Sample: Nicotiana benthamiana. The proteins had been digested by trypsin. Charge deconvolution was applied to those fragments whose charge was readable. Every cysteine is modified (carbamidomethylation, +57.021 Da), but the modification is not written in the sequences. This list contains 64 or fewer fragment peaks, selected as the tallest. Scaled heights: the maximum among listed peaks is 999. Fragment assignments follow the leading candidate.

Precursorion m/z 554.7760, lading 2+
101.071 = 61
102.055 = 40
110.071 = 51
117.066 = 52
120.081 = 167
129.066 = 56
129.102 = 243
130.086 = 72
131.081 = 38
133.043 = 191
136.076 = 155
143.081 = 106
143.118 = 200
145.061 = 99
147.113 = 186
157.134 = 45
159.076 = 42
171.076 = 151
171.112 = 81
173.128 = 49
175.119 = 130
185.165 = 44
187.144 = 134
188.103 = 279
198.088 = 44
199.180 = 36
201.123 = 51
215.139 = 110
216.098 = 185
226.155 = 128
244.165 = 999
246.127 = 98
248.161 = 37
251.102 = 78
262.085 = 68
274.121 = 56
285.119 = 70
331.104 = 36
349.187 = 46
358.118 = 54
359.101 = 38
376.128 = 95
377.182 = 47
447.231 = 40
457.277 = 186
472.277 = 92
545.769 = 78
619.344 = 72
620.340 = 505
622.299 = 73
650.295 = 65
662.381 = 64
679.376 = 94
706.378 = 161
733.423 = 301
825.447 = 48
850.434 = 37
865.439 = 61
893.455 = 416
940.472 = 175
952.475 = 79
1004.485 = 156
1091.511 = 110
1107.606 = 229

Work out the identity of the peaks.
  147.113 y1
  244.165 y2
  457.277 y5
  620.340 y6
  733.423 y7
  893.455 y8
  447.231 y8++
  216.098 b2
  376.128 b3
  129.102 y1-H2O
  130.086 y1-NH3
  226.155 y2-H2O
  198.088 b2-H2O
  358.118 b3-H2O
  359.101 b3-NH3
  188.103 a2
  545.769 prec-H2O++
  246.127 int. CI-CO
  262.085 int. TC
  274.121 int. CI
  377.182 int. YGGV
  133.043 immonium C(cam)
  136.076 immonium Y

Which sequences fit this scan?
NTCIYGGVPK
Conf.: very high

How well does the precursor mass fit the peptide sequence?
Since the calculated m/z is 554.7764, the error works out to -0.8 ppm.